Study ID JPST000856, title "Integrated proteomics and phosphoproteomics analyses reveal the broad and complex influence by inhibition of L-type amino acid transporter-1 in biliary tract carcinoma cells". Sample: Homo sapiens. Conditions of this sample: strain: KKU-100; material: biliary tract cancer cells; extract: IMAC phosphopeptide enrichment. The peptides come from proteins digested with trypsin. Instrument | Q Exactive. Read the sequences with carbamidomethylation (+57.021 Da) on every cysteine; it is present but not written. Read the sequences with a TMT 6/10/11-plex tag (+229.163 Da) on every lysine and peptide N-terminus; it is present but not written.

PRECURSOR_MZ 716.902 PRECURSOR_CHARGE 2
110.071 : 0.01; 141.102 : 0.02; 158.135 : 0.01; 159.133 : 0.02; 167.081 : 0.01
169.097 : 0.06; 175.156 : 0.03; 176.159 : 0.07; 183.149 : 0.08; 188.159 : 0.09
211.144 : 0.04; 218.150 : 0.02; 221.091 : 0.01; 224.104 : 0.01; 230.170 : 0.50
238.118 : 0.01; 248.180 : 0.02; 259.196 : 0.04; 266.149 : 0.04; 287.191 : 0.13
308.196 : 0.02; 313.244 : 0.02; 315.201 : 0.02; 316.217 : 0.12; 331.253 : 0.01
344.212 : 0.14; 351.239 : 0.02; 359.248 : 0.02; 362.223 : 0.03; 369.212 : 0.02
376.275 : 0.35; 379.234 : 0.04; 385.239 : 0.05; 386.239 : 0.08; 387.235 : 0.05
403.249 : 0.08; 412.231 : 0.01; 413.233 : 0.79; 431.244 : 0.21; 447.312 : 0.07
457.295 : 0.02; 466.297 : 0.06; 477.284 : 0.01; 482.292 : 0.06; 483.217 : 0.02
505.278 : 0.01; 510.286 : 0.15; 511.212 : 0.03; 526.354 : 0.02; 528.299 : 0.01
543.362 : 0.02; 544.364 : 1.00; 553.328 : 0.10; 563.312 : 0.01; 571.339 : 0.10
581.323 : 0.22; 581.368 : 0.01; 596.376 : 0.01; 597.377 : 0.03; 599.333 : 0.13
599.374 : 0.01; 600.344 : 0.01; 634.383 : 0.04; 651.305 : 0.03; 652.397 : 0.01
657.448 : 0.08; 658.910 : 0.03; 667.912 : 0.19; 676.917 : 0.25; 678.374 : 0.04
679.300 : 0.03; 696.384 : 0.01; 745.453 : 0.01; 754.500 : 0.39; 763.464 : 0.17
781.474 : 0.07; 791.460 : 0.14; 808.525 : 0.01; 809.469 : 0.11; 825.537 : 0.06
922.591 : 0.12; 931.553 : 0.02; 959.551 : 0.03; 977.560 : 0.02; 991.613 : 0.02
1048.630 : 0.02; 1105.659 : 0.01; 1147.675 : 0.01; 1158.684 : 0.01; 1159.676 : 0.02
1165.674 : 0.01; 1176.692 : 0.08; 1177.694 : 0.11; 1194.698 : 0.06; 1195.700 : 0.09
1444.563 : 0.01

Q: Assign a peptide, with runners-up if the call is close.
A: GGS(ph)PAPLPAK
P(correct): 99%
Other contenders: none

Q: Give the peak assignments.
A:
int(PA-CO)	141.102
int(PA)	169.097
int(PL-CO)	183.149
int(PL)	211.144
whole tag	230.170
a1	259.196
int(PAP)	266.149
b1	287.191
int(PLP)	308.196
a2	316.217
b2	344.212
y1-NH3	359.248
y1	376.275
int(PAPL)	379.234
b3-H3PO4	413.233
y2	447.312
a3	483.217
b4-H3PO4	510.286
b3	511.212
y3-H2O	526.354
y3	544.364
b5-H3PO4	581.323
a5	651.305
y4	657.448
parent-H3PO4++	667.912
b6-H3PO4	678.374
b5	679.300
y5	754.500
b7-H3PO4	791.460
y6	825.537
y7	922.591
b9-H3PO4	959.551
y8-H3PO4	991.613
y9-H3PO4	1048.630

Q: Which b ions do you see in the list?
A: b1, b2, b3 and b5.

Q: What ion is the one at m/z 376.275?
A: The ion observed at m/z 376.275 is y1. It represents the last residue (K), charge 1+.

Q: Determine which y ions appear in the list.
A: y1, y2, y3, y4, y5, y6 and y7.